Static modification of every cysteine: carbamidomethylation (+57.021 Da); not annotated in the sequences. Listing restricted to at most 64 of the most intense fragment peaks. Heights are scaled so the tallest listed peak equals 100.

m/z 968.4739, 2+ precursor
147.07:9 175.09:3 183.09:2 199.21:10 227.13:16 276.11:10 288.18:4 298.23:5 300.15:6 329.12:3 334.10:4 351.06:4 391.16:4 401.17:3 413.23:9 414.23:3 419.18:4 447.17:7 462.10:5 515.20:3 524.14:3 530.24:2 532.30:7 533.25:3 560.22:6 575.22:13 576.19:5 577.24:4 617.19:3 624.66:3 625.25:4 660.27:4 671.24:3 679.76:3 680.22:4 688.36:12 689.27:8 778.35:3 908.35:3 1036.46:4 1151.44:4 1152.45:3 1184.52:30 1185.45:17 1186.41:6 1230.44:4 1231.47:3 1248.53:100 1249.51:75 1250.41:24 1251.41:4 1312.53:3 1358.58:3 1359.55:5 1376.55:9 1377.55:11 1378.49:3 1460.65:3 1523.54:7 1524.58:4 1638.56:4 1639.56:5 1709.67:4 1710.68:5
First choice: ILADFQPDEEM[Oxidation]TEILR 0.99
Modified residues: oxidation on M11; Monoisotopic mass: 1934.9295 Da; Precursor mass error: +1.9 ppm; Explained intensity: 59%; Source protein: Breast cancer anti-estrogen resistance protein 3 homolog (Bcar3, Q9QZK2); Organism: Mus musculus; Observed mass: 1934.933 Da; Order not fixed by the main ion series: M11-T12
Fragment annotation:
- 175.09: y1
- 288.18: y2
- 401.17: y3
- 530.24: y4
- 778.35: y6
- 1036.46: y8
- 1151.44: y9
- 1248.53: y10
- 624.66: y10(2+)
- 1376.55: y11
- 1523.54: y12
- 1638.56: y13
- 1709.67: y14
- 227.13: b2
- 298.23: b3
- 413.23: b4
- 560.22: b5
- 688.36: b6
- 1230.44: y10-H2O
- 1358.58: y11-H2O
- 1359.55: y11-NH3
- 671.24: b6-NH3
- 199.21: a2
- 532.30: a5
- 660.27: a6
- 414.23: b4 iso1
- 1152.45: y9 iso1
- 1249.51: y10 iso1
- 1524.58: y12 iso1

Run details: The sample was prepared from Mus musculus. Protein digestion was performed with trypsin. Tandem mass spectra were obtained on Orbitrap Fusion Lumos by means of HCD fragmentation. Fragments were measured at unit resolution, so match them within 0.5 m/z.